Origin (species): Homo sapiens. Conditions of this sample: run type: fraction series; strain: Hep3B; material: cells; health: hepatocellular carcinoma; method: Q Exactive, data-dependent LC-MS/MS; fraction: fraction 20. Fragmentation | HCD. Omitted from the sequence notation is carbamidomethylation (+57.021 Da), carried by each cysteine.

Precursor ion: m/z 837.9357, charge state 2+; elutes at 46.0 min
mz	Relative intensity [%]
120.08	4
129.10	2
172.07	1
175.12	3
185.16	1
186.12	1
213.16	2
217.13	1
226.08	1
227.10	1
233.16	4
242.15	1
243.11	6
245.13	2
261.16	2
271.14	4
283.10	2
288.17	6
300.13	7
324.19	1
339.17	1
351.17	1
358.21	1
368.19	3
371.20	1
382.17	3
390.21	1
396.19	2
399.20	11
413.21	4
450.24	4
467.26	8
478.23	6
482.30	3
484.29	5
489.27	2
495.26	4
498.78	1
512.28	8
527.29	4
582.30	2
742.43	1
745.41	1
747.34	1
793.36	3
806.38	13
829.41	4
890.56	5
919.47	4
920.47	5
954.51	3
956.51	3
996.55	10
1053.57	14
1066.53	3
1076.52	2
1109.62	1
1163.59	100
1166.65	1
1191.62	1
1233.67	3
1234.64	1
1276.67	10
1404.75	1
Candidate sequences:
- VGNQLPFIGFTYYR (secure)
Modifications: none; Molecular formula: C81H115N19O20; Mass error: +0.2 ppm; Backbone bonds with an ion: 7 of 13; Protein: Rho-associated protein kinase 2 (ROCK2, O75116); Residues the ladder does not order: V1-N3, G9-Y13
Annotation: 1163.59 y9, 806.38 y6, 399.20 b4, 1276.67 y10, 512.28 b5, 300.13 GNQ internal, 243.11 NQ internal, 484.29 a5, 919.47 y7, 271.14 b3, 495.26 b5-NH3, 120.08 Imm-F, 829.41 parent-NH3^2, 413.21 GNQL internal, 233.16 FI-CO internal, 175.12 y1, 1066.53 y8, 382.17 b4-NH3, 129.10 a2, 261.16 FI internal, 245.13 PF internal, 582.30 y9^2, 1404.75 y11, 358.21 LPF internal, 371.20 a4, 242.15 QL internal, 172.07 GN internal, 217.13 PF-CO internal